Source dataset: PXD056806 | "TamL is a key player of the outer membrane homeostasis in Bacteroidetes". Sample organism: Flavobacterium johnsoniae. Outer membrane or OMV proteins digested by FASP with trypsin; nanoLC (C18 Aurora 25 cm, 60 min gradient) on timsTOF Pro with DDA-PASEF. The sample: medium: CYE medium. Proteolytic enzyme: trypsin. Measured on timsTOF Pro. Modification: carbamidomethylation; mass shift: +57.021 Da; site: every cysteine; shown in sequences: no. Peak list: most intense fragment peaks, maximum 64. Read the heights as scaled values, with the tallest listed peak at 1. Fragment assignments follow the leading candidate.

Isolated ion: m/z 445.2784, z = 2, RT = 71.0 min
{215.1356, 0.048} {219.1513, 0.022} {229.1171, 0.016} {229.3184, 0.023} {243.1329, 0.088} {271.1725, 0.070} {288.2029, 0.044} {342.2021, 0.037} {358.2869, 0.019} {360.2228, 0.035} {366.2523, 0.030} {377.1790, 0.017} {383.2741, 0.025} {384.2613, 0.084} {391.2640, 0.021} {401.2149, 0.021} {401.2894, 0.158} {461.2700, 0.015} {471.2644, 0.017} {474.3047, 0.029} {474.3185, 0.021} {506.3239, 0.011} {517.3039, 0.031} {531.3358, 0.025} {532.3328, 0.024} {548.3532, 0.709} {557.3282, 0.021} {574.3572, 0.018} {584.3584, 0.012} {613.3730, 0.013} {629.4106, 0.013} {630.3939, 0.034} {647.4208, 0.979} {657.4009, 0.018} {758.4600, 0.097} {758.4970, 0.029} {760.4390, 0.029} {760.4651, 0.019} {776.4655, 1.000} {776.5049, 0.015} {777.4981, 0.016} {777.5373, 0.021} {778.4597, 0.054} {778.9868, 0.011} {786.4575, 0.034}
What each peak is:
- y2, 288.2029
- y3, 401.2894
- y4, 548.3532
- y5, 647.4208
- y6, 776.4655
- b2, 243.1329
- b3, 342.2021
- y2-NH3, 271.1725
- y3-H2O, 383.2741
- y3-NH3, 384.2613
- y4-NH3, 531.3358
- y5-NH3, 630.3939
- y6-H2O, 758.4600
- b4-H2O, 471.2644
- a2, 215.1356
- int(EV), 229.1171
Putative IDs:
#1 IEVFLLR, probability 0.99
Elemental formula: C43H72N10O10
Error: -1.2 ppm
Cleavages seen: 5 of 6
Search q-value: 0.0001
Protein match: S-adenosylmethionine:tRNA ribosyltransferase-isomerase (queA, A5FMM5)
Residues: 79-85
Taxon: Flavobacterium johnsoniae
Order not shown by the fragments: L6-R7